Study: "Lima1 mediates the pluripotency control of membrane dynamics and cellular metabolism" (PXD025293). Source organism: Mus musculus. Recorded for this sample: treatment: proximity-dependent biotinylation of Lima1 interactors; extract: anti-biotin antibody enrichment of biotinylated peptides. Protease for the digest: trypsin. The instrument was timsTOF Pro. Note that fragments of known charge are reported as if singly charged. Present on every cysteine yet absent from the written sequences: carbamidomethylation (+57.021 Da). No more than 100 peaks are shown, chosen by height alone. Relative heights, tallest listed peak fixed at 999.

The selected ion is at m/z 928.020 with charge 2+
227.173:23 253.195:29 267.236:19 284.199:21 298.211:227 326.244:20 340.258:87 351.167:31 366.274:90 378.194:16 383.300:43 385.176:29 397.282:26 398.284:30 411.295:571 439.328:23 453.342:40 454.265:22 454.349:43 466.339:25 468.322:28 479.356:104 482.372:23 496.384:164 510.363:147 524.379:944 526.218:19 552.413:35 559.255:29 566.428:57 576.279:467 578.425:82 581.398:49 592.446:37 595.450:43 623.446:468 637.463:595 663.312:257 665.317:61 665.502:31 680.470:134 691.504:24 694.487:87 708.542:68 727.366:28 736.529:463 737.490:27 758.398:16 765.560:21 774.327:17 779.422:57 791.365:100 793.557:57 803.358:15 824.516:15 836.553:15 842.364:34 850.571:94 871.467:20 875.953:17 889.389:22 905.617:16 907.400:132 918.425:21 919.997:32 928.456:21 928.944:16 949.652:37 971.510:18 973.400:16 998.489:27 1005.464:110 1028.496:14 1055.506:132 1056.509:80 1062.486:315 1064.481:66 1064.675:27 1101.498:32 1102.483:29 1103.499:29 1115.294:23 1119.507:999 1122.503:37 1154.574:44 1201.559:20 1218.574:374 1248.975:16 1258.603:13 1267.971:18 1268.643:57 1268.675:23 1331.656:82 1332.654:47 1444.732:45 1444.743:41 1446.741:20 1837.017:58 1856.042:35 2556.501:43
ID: ALLLLLVGGVDQSPQGM[Oxidation]K
Probability correct: 0.99
Modifications: oxidation on M17
Elemental formula: C82H143N21O25S
Calculated monoisotopic mass: 1854.0285 Da
Intensity explained: 71%
Cleavages seen: 12 of 17
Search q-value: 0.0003
From protein: DNA replication licensing factor MCM7 (Mcm7, Q61881)
Location: 353-370
Annotation: 351.167: y3+, 576.279: y5+, 663.312: y6+, 791.365: y7+, 1005.464: y9+, 1062.486: y10+, 1119.507: y11+, 1218.574: y12+, 1331.656: y13+, 1444.743: y14+, 779.422: y15++, 298.211: b3+, 411.295: b4+, 524.379: b5+, 637.463: b6+, 736.529: b7+, 793.557: b8+, 850.571: b9+, 949.652: b10+, 1064.675: b11+, 559.255: y5-NH3+, 727.366: y7-CH4SO+, 998.489: y10-CH4SO+, 1055.506: y11-CH4SO+, 1101.498: y11-H2O+, 1102.483: y11-NH3+, 1154.574: y12-CH4SO+, 1201.559: y12-NH3+, 383.300: a4+, 496.384: a5+, 765.560: a8+, 227.173: internal LL, 326.244: internal LLV, 340.258: internal LLL, 439.328: internal LLLV, 453.342: internal LLLL, 1056.509: y11-CH4SO+ 13C, 1332.654: y13+ 13C